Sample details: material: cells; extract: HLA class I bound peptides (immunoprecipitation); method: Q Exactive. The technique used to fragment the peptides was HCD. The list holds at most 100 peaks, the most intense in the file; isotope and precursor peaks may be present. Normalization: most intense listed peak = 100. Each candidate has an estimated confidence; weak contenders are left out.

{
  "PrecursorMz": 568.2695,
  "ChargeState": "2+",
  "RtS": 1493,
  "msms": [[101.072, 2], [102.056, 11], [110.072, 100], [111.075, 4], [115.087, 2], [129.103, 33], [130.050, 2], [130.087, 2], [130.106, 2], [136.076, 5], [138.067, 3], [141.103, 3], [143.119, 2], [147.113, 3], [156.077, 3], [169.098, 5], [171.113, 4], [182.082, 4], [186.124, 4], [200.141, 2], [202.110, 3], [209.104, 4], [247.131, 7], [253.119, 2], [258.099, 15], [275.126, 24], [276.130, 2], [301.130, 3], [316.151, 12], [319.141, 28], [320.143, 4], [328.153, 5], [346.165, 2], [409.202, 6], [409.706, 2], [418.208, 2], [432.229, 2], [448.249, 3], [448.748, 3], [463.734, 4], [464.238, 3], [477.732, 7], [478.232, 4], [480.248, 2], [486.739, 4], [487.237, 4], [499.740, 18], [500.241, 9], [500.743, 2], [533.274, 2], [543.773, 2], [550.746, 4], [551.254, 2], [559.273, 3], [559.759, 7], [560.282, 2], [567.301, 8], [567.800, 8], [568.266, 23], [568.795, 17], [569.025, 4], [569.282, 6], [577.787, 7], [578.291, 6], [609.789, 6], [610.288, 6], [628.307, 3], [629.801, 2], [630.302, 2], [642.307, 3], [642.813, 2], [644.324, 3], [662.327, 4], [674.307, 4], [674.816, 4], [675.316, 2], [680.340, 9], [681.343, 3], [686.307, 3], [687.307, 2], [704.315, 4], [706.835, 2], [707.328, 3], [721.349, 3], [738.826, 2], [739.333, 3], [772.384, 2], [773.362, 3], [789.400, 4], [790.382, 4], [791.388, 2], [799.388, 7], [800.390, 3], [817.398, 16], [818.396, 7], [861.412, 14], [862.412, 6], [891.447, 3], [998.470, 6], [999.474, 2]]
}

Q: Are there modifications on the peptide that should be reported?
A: No.

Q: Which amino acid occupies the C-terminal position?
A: Residue: tyrosine (Y).

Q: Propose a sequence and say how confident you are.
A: HHAQETLHY
Confidence: 0.99

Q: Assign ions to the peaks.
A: immonium Q = 101.07 | immonium E = 102.06 | immonium H = 110.07 | immonium H iso1 = 111.08 | immonium Y = 136.08 | y1 = 182.08 | int. HA = 209.10 | a2 = 247.13 | b2 = 275.13 | b2 iso1 = 276.13 | y2-H2O = 301.13 | y2 = 319.14 | y2 iso1 = 320.14 | b3-H2O = 328.15 | b3 = 346.17 | b7^2+ = 409.20 | b7^2+ iso1 = 409.71 | y3 = 432.23 | b8^2+ = 477.73 | b8^2+ iso1 = 478.23 | y8^2+ = 499.74 | y8^2+ iso1 = 500.24 | y8^2+ iso2 = 500.74 | y4 = 533.27 | p-NH3^2+ = 559.76 | p^2+ = 568.27 | b6-H2O = 686.31 | b6-H2O iso1 = 687.31 | b6 = 704.32 | a7 = 789.40 | y6 = 790.38 | y6 iso1 = 791.39 | b7-H2O = 799.39 | b7-H2O iso1 = 800.39 | b7 = 817.40 | b7 iso1 = 818.40 | y7 = 861.41 | y7 iso1 = 862.41 | y8 = 998.47 | y8 iso1 = 999.47

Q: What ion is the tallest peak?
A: m/z 110.072, ion immonium H, the immonium ion of histidine.